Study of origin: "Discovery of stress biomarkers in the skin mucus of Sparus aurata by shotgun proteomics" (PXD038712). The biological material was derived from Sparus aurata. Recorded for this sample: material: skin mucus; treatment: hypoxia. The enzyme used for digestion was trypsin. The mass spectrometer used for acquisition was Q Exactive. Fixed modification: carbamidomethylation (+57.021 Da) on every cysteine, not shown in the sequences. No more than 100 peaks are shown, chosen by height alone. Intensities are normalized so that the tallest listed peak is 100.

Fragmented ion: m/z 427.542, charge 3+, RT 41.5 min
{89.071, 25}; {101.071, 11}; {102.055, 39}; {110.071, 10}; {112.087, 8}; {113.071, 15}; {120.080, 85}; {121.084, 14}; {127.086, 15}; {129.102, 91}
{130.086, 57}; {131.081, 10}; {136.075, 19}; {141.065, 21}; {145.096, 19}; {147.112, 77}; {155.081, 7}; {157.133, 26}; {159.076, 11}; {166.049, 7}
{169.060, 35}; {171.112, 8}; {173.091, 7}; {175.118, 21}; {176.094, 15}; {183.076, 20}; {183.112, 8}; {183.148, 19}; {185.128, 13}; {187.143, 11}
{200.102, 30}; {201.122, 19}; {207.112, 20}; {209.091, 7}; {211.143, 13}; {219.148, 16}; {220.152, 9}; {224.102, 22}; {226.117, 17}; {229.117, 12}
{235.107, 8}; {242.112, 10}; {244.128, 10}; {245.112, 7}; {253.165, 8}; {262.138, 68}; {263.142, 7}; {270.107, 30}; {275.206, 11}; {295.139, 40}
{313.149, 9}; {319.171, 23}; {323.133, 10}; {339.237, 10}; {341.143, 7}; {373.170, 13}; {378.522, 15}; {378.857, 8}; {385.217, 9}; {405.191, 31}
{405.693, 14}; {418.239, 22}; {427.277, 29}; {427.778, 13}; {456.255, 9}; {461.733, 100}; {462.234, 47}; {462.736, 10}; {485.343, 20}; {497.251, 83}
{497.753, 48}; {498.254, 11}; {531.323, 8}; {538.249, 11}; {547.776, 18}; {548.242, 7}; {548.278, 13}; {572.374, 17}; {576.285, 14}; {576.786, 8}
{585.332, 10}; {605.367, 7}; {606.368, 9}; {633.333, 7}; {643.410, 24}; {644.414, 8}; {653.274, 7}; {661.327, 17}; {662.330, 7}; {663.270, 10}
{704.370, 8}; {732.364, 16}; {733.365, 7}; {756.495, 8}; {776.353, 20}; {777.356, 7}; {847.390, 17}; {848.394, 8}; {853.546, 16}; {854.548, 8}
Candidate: EGTALRDFEDK [very high]
Chemical formula: C54H85N15O21; Monoisotopic mass: 1279.6044 Da; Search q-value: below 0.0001; Species: Sparus aurata; Neutral mass: 1279.604 Da
Matched peaks: 147.112 (y1); 262.138 (y2); 538.249 (y4); 653.274 (y5); 405.191 (y6^2); 461.733 (y7^2); 497.251 (y8^2); 547.776 (y9^2); 576.285 (y10^2); 129.102 (y1-H2O); 130.086 (y1-NH3); 244.128 (y2-H2O); 245.112 (y2-NH3); 373.170 (y3-H2O); 169.060 (b2-H2O); 270.107 (b3-H2O); 341.143 (b4-H2O); 102.055 (a1); 159.076 (a2); 385.217 (LRD internal); 456.255 (ALRD internal); 548.242 (RDFE internal); 112.087 (imm(R-NH3)); 120.080 (imm(F)); 121.084 (imm(F) isotope); 263.142 (y2 isotope); 405.693 (y6^2 isotope); 462.234 (y7^2 isotope); 462.736 (y7^2 2nd isotope); 497.753 (y8^2 isotope); 498.254 (y8^2 2nd isotope); 548.278 (y9^2 isotope); 576.786 (y10^2 isotope)